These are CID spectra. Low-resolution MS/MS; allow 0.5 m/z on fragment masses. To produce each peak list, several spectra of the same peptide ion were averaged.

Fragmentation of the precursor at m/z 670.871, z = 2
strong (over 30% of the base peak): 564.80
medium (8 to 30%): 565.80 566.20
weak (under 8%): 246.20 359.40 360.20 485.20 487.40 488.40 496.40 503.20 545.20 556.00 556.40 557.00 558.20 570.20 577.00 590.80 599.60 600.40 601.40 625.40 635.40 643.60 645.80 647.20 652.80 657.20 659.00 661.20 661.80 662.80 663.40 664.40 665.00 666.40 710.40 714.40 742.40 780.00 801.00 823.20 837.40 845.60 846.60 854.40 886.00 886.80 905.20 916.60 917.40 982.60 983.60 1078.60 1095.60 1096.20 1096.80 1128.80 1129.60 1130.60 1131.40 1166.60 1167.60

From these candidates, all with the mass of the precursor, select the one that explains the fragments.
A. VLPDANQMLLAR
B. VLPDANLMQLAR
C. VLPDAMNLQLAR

Which one? C, VLPDAMNLQLAR. The number of matched b and y ions is 10 for A, 12 for B and 14 for C.

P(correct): 99%
Peak annotations: {"246.20": "y2+", "359.40": "y3+", "487.40": "y4+", "488.40": "y4+ isotope", "564.80": "y10++", "600.40": "y5+", "714.40": "y6+", "837.40": "b8-NH3+", "845.60": "y7+", "846.60": "y7+ isotope", "854.40": "b8+", "916.60": "y8+", "982.60": "b9+", "983.60": "b9+ isotope", "1095.60": "b10+", "1128.80": "y10+", "1166.60": "b11+", "1167.60": "b11+ isotope"}